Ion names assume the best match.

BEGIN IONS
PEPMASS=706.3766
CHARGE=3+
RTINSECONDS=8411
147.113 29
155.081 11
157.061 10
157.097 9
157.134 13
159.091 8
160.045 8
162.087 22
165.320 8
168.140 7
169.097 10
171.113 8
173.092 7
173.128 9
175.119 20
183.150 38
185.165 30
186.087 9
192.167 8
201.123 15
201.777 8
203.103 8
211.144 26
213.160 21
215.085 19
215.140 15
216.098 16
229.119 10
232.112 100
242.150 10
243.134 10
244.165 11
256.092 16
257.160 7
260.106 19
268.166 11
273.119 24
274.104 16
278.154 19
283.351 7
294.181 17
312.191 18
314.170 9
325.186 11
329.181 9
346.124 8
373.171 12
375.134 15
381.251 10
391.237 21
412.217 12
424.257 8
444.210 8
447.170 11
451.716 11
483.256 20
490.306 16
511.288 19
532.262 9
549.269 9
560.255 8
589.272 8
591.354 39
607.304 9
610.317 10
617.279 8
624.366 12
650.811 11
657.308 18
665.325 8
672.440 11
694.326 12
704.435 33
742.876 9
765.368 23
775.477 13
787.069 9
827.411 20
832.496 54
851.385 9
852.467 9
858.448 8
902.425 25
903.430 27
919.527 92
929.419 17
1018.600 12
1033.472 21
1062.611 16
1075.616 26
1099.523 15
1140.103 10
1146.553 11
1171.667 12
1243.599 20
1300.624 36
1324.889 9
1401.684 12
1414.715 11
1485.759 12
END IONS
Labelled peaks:
y1: 147.11
internal SGA: 216.10
internal GAL: 242.15
b3-NH3: 256.09
b3: 273.12
y2: 278.15
internal PIT-H2O: 294.18
internal PIT: 312.19
internal SGAL: 329.18
internal TED: 346.12
y3: 391.24
internal TTED: 447.17
b5: 483.26
y4: 490.31
y5: 591.35
internal PITTED: 657.31
y6: 704.44
y7: 775.48
y8: 832.50
y9: 919.53
b9: 929.42
y10: 1018.60
y11: 1075.62
b11: 1099.52
y12-NH3: 1171.67
Possible identities: {"SGQPITTEDLGVSGALTVLMK": "99%"}
Mods: none
Elemental formula: C91H157N23O32S
Calculated monoisotopic mass: 2116.1086 Da
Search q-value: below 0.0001

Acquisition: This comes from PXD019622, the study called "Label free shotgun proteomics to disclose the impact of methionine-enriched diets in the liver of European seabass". Sample from Dicentrarchus labrax. Experimental condition: material: liver; time: 85 days of feeding. The protein sample was treated with trypsin for digestion. The spectra were recorded on Q Exactive.